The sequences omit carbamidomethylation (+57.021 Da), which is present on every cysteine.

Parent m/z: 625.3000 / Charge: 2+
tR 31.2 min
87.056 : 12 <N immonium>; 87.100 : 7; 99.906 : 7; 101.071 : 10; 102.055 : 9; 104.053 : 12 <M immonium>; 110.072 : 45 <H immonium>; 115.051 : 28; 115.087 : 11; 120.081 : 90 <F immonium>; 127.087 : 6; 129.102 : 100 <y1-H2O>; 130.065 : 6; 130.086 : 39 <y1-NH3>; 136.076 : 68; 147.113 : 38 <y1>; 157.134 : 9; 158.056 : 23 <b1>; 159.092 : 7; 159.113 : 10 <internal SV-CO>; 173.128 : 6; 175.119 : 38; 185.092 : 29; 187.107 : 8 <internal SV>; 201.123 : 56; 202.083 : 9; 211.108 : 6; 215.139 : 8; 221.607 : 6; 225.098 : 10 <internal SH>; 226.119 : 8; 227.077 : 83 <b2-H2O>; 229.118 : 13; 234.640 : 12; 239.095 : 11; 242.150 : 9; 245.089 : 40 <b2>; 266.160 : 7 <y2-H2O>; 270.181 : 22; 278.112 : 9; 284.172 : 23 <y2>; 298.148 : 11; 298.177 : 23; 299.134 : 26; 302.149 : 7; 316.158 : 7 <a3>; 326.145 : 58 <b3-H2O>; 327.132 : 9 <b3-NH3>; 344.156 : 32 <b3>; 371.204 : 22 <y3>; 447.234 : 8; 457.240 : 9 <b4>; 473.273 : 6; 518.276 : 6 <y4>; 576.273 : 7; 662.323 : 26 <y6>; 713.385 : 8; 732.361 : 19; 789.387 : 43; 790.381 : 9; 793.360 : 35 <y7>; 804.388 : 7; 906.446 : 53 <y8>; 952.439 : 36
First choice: (carb)-NSVLMSGFSHK
Conf.: 0.90
Lower-ranked matches: -
Modified residues: carbamylation on the N-terminus
Molecular formula: C53H84N16O17S
Calculated monoisotopic mass: 1248.5921 Da
Matched intensity: 56%
Bond coverage: 9 of 10
Source protein: AMP deaminase 2 (AMPD2, Q01433)
Protein positions: 746-756
Species: Homo sapiens

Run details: Organism: Homo sapiens. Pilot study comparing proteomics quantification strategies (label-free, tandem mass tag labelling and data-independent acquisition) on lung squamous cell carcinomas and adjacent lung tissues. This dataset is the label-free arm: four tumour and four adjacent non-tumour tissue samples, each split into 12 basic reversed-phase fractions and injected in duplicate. Recorded for this sample: material: lung tissue; clinical group: lung squamous cell carcinoma tumor; method: label-free LC-MS/MS, Q Exactive, basic reversed-phase fractionation; fraction: bRPLC fraction 10. The digesting enzyme was trypsin. Fragmentation type: HCD.